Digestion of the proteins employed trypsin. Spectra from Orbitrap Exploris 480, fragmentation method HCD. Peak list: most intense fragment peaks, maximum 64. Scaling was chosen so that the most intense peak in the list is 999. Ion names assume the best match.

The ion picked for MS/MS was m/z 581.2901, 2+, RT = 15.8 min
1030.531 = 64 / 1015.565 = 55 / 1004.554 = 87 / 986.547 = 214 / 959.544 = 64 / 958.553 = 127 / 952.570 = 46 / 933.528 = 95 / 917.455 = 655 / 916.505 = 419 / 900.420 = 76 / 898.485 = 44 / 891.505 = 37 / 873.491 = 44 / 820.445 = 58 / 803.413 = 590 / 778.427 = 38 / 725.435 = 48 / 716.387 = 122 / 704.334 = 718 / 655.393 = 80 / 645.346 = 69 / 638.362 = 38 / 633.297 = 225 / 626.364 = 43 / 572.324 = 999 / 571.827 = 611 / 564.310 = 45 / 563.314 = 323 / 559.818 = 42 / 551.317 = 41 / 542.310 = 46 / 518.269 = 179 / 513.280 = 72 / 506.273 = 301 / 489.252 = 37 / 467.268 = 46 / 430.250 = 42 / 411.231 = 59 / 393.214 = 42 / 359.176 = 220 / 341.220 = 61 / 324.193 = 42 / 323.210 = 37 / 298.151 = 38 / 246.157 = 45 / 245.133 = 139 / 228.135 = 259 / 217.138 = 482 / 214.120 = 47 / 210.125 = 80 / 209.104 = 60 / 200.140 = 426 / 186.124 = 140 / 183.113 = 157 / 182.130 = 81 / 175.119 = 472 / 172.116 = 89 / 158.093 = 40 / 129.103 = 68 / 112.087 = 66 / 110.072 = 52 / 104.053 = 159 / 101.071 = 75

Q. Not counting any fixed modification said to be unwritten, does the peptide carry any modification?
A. No, none.

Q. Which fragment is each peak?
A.
| m/z | ion |
|---|---|
| 104.053 | immonium M |
| 112.087 | immonium R-NH3 |
| 158.093 | y(1)-NH3+ |
| 175.119 | y(1)+ |
| 217.138 | a(2)+ |
| 245.133 | b(2)+ |
| 246.157 | y(2)+ |
| 359.176 | b(3)+ |
| 518.269 | y(5)+ |
| 633.297 | y(6)+ |
| 704.334 | y(7)+ |
| 900.420 | y(9)-NH3+ |
| 917.455 | y(9)+ |
| 1030.531 | y(10)+ |

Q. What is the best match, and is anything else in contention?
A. MLNVADNTGAR [very high]

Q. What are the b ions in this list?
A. b2 and b3.